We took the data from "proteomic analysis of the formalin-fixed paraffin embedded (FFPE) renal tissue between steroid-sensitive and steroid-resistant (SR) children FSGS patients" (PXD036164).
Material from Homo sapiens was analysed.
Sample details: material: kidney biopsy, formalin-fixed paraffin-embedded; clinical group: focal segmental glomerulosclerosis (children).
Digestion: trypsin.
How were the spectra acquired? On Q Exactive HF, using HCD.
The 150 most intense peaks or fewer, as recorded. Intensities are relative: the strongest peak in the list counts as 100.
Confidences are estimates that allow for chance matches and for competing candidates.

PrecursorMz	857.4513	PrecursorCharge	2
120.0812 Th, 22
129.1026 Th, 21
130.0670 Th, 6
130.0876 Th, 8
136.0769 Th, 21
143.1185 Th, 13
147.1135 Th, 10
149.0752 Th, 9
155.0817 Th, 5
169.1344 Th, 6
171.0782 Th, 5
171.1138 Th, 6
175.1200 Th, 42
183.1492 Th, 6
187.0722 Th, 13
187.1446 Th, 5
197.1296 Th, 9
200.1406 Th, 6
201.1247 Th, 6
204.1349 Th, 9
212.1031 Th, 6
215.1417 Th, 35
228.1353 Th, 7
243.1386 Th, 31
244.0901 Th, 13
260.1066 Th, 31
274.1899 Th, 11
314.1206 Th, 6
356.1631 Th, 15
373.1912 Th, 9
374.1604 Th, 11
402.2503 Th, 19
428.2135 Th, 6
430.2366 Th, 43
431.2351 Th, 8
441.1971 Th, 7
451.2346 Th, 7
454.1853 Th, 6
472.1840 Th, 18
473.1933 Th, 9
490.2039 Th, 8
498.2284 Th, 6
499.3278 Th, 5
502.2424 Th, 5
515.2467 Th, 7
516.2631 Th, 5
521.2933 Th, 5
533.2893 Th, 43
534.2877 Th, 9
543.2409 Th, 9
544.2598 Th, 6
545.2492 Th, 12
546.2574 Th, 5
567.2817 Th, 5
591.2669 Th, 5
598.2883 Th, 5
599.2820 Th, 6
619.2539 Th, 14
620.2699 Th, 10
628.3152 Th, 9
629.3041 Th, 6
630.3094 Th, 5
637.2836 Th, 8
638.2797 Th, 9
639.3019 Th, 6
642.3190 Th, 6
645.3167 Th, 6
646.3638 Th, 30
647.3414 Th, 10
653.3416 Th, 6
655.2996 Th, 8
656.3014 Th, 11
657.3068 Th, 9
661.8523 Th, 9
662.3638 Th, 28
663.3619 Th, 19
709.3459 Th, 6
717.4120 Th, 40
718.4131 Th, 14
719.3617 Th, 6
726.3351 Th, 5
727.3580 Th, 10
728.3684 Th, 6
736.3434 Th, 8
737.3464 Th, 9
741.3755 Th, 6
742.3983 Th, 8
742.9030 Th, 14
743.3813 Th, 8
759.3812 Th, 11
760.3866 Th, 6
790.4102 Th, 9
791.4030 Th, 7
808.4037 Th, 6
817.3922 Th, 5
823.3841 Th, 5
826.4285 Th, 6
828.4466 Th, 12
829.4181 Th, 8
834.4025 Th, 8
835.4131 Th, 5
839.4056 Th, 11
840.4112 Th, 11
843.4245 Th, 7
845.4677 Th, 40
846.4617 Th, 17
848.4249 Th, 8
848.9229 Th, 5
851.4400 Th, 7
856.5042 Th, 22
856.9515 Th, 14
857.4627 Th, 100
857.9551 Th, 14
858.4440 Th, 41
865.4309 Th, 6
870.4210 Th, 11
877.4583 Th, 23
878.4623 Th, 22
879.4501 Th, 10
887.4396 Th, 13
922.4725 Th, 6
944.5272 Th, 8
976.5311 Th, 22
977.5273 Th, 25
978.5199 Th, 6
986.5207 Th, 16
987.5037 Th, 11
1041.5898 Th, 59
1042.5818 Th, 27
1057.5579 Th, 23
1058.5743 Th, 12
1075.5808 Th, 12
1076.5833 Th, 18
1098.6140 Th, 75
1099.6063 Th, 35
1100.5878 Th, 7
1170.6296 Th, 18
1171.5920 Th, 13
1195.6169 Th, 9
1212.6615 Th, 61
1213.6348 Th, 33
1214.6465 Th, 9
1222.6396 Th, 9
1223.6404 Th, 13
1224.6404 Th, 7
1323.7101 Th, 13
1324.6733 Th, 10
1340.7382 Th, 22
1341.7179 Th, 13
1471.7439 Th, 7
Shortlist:
1) EIMQNGPVQAIMQVR (confident, 99%)
Precursor error: +10.4 ppm
Species: Homo sapiens
Residues the ladder does not order: E1-I2
Peak labels:
y1	175.12
a2	215.14
b2	243.14
y2	274.19
b3-H2O	356.16
int(IMQ)	373.19
y3	402.25
b4	502.24
y4-NH3	516.26
y9^2	521.29
y4	533.29
y4 M+1	534.29
y5	646.36
b6-H2O	655.30
y6	717.41
y6 M+1	718.41
y7-NH3	828.45
y7	845.47
p-H2O^2	848.42
p-H2O^2 M+1	848.92
y8	944.53
y9	1041.59
y10	1098.61
y11-NH3	1195.62
y11	1212.66
y12-NH3	1323.71
y12	1340.74
y13	1471.74